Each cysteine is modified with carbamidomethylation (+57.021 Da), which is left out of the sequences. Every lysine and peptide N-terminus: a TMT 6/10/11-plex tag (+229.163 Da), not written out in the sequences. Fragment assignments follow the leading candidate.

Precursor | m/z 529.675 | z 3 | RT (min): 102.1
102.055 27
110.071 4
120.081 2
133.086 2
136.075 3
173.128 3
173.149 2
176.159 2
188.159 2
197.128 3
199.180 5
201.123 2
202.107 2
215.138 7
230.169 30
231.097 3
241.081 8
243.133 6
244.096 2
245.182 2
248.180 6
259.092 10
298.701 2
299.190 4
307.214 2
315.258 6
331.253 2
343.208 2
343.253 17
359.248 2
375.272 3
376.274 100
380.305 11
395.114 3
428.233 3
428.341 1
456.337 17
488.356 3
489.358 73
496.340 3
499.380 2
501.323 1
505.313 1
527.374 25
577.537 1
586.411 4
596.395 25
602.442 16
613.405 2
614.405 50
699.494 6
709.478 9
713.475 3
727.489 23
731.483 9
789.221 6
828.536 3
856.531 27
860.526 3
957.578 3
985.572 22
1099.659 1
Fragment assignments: {"376.274": "y1 +K", "489.358": "y2 +I", "245.182": "y2^2", "602.442": "y3 +L", "731.483": "y4 +E", "860.526": "y5 +E", "343.253": "b1 +L", "456.337": "b2 +L", "527.374": "b3 +A", "614.405": "b4 +S", "727.489": "b5 +L", "856.531": "b6 +E", "985.572": "b7 +E", "359.248": "y1-NH3", "713.475": "y4-H2O", "596.395": "b4-H2O", "709.478": "b5-H2O", "315.258": "a1", "428.341": "a2", "499.380": "a3", "586.411": "a4", "699.494": "a5", "828.536": "a6", "957.578": "a7", "173.128": "SL-CO internal", "201.123": "SL internal", "215.138": "LE-CO internal", "231.097": "EE-CO internal", "241.081": "EE-H2O internal", "243.133": "LE internal", "259.092": "EE internal", "102.055": "Imm-E", "230.169": "tag ion"}
Candidate: LLASLEELIK
How sure: 0.99
Modified residues: only the fixed ones
Chemical formula: C68[13C]8H133N13[15N]2O20
Monoisotopic mass: 1586.0060 Da
Share of listed intensity explained: 87%
Cleavages seen: 9 of 9

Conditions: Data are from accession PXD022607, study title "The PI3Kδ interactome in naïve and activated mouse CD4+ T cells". Derived from Mus musculus. Sample details: material: CD4+ T cell blasts; extract: streptavidin affinity purification; mixed: p110δ-AviTag vs control pull-down, unstimulated vs TCR-stimulated. Proteolysis was carried out with trypsin. MS/MS on Q Exactive Plus, fragmentation by HCD.